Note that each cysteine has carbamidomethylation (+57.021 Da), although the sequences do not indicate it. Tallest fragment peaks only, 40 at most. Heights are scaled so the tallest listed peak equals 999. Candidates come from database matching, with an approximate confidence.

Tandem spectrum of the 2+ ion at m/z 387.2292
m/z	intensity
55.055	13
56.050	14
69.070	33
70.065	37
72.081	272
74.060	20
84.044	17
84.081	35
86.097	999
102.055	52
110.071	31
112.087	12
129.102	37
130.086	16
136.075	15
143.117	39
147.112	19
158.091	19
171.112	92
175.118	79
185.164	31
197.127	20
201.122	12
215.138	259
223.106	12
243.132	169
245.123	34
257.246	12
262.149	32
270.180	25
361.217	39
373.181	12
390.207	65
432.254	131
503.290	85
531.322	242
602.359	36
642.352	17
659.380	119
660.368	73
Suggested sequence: LEVAVSR
Match probability: 0.99
Calculated mass: 772.4443 Da
Error: -0.6 ppm
Intensity explained: 79%
Bond coverage: 6 of 6
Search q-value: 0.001
Protein's organism: Sparus aurata
Measured neutral mass: 772.444 Da
Residues the ladder does not order: none
Labelled peaks:
- imm(V), 72.08
- imm(E-18), 84.04
- imm(L/I), 86.10
- imm(E), 102.06
- imm(R-17), 112.09
- internal VA-28, 143.12
- y1-17, 158.09
- internal VA, 171.11
- y1, 175.12
- a2, 215.14
- b2, 243.13
- y2-17, 245.12
- y2, 262.15
- internal VAV, 270.18
- y3, 361.22
- y4, 432.25
- y5, 531.32
- y6-18, 642.35
- y6, 660.37

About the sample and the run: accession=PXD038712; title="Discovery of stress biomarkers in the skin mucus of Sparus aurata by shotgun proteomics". Sample origin: Sparus aurata. Digestion enzyme: trypsin. Instrument used: Q Exactive.